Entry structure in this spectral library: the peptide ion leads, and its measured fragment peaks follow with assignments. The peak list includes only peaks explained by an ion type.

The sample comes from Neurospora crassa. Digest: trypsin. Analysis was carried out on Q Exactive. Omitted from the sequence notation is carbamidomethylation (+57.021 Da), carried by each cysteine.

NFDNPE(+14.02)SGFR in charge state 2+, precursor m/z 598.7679
112.088,77 R-17 immonium
120.081,1000 F immonium
158.093,158 y1-17
175.119,636 y1
234.124,792 a2
245.092,187 b2-17
262.119,225 b2
353.680,97 y6^2+
359.136,81 b3-18
377.144,114 b3
379.210,126 y3
466.241,189 y4
609.296,114 y5
689.325,72 y6-17
706.353,870 y6
820.397,478 y7
935.424,437 y8
Estimated confidence: probable

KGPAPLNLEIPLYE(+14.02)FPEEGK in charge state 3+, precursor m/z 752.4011
102.056,245 E immonium
120.081,1000 F immonium
129.103,381 y1-18
136.076,467 Y immonium
204.135,159 y2
217.134,928 b5-18^2+
226.119,276 internal GPA
315.168,224 y3-18
325.188,182 internal PLN
333.178,185 y3
356.146,203 internal PEE
541.266,148 y5-18
559.273,996 y5
678.395,386 b7
706.342,382 y6
791.478,232 b8
849.398,203 y7
920.523,620 b9
1012.467,325 y8
1222.605,162 y10
Estimated confidence: probable